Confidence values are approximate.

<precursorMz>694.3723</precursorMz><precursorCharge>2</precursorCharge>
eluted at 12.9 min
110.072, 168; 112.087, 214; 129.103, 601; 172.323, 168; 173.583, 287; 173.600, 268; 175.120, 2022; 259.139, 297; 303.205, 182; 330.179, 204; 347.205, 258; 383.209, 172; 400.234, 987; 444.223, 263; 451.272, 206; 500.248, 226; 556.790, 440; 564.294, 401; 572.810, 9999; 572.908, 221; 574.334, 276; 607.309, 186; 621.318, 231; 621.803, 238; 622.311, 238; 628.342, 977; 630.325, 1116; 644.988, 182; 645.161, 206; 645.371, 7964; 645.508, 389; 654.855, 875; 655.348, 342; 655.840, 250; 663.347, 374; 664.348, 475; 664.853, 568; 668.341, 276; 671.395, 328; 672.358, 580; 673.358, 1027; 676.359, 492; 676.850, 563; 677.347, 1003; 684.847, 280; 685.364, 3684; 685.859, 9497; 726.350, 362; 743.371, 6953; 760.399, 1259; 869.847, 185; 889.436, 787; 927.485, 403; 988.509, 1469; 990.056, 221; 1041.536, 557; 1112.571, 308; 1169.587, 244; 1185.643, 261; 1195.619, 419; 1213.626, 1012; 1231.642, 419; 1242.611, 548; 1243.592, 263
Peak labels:
112.087 immonium R-NH3
175.120 y1
259.139 y2-NH3
330.179 y3-NH3
347.205 y3
383.209 b3-NH3
400.234 b3
444.223 y4-NH3
500.248 int(DRVE)
556.790 b10 2+
564.294 y10-NH3 2+
572.810 y10 2+
574.334 y5
607.309 b11 2+
621.318 y11-H2O 2+
621.803 y11-NH3 2+
622.311 y11-NH3 2+ isotope
628.342 b5
630.325 y11 2+
645.371 y6
685.364 parent-H2O 2+
685.859 parent-NH3 2+
726.350 b6-NH3
743.371 b6
760.399 y7
889.436 y8
927.485 b8
988.509 y9
1041.536 b9
1112.571 b10
1195.619 b11-H2O
1213.626 b11
1242.611 y11-NH3
What it could be:
1. KDRVEDALNATR (confidence 0.99)
Modifications: none
Elemental formula: C56H98N20O21
Monoisotopic mass: 1386.7215 Da
Intensity explained: 82%
Cleavages seen: 11 of 11
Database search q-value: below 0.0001
Measured neutral mass: 1386.730 Da
Residues whose order the peaks leave open: none

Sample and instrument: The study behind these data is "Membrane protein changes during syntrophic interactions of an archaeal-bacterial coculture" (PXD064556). The study's record names Nitratidesulfovibrio vulgaris str. Hildenborough and Methanococcus maripaludis S2. The protease used was trypsin. Run on Orbitrap Exploris 480, fragmented with HCD.